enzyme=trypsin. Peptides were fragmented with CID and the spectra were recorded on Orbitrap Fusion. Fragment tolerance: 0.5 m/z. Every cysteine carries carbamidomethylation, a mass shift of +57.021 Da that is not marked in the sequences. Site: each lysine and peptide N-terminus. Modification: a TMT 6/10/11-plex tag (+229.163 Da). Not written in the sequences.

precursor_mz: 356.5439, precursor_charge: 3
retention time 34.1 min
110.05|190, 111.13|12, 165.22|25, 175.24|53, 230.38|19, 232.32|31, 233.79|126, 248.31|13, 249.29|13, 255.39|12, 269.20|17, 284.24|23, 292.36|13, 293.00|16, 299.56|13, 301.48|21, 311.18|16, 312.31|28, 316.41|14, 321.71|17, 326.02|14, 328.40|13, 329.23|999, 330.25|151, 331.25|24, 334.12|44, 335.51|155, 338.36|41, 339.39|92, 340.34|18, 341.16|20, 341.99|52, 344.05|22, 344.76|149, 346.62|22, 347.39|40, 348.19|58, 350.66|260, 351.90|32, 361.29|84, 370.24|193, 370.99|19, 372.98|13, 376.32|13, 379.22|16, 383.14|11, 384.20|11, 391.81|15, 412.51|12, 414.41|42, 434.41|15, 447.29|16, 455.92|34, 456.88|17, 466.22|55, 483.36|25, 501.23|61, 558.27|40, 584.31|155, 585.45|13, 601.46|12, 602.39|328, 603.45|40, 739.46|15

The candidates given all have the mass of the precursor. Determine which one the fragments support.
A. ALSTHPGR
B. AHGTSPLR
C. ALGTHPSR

A fits best. Matched b and y ions per candidate: 15 for A, 6 for B and 7 for C.

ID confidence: near certain
Identified fragments: 329.23 is y3; 602.39 is b4; 350.66 is precursor-H2O+++; 370.24 is b5++; 110.05 is Imm-H; 584.31 is b4-H2O; 233.79 is y4++; 361.29 is b5-H2O++; 501.23 is b3; 466.22 is y4; 175.24 is y1; 414.41 is b2; 603.45 is b4 13C; 232.32 is y2; 165.22 is y3++; 483.36 is b3-H2O; 284.24 is y5++; 585.45 is b4-H2O 13C